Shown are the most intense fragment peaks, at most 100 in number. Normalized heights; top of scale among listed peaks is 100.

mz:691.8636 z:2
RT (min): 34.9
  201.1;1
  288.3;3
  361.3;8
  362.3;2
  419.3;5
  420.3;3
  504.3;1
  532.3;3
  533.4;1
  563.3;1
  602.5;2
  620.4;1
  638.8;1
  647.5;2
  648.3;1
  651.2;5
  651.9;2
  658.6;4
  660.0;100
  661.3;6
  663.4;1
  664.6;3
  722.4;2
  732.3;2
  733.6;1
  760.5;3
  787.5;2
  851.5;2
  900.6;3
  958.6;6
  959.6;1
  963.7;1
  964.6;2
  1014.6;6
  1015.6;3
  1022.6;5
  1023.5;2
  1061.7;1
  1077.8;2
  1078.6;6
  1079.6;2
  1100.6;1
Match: (+304.21)-NLEVM(+15.99)DSVR (prob. 90%)
PTMs: an iTRAQ 8-plex tag on the N-terminus and oxidation on M5; Intensity explained: 17%; Bonds covered: 5 of 8; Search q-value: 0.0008
Ion assignments:
361.3 → y3
362.3 → y3 M+1
419.3 → b1
532.3 → b2
533.4 → b2 M+1
722.4 → y6
760.5 → b4
851.5 → y7
964.6 → y8
1022.6 → b6
1023.5 → b6 M+1

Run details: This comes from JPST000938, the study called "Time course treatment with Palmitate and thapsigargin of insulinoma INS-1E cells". Origin (species): Rattus rattus. Recorded for this sample: material: INS-1E insulinoma cells; strain: INS-1E. Enzyme: trypsin. Spectra from LTQ Orbitrap Velos, fragmentation method CID. Expect fragment mass errors of up to 0.5 m/z.